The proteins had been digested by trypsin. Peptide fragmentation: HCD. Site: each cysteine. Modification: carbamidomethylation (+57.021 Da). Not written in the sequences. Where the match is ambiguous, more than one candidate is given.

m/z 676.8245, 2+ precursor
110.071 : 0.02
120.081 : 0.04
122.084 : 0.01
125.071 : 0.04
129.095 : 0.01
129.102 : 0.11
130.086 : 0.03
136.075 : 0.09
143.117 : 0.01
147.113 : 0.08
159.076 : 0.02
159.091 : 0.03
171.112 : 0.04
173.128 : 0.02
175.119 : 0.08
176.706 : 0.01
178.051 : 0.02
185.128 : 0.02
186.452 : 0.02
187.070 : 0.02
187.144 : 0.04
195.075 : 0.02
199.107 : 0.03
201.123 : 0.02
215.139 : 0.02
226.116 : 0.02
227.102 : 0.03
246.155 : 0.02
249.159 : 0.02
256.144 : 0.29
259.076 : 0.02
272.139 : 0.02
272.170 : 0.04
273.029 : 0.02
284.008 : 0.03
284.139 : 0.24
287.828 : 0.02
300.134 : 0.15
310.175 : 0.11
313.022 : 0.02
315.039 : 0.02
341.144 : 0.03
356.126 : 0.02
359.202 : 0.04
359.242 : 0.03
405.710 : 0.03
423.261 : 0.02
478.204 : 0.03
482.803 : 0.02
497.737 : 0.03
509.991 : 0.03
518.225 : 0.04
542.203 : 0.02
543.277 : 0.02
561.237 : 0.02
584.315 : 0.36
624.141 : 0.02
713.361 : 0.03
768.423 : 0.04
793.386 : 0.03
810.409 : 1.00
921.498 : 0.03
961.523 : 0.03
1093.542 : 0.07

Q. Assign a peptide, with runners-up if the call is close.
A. QMPWPEPQSPR
Match confidence: confident, 99%

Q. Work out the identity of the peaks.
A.
y7	810.409
y5	584.315
int PW-28	256.144
int PW	284.139
y1	175.119
y9	1093.542
y2	272.170
y3	359.202
y6	713.361
int PE	227.102
y7(2+)	405.710
int PE-28	199.107
y7-17	793.386
W immonium	159.091

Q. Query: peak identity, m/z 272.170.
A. Identity of m/z 272.170: y2 - the last 2 residues (PR), charge 1+.

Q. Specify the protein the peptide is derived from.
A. Serine/threonine-protein kinase PAK 6 (PAK6, Q9NQU5), residues 157 to 167.

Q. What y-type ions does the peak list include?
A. y1, y2, y3, y5, y6, y7 and y9.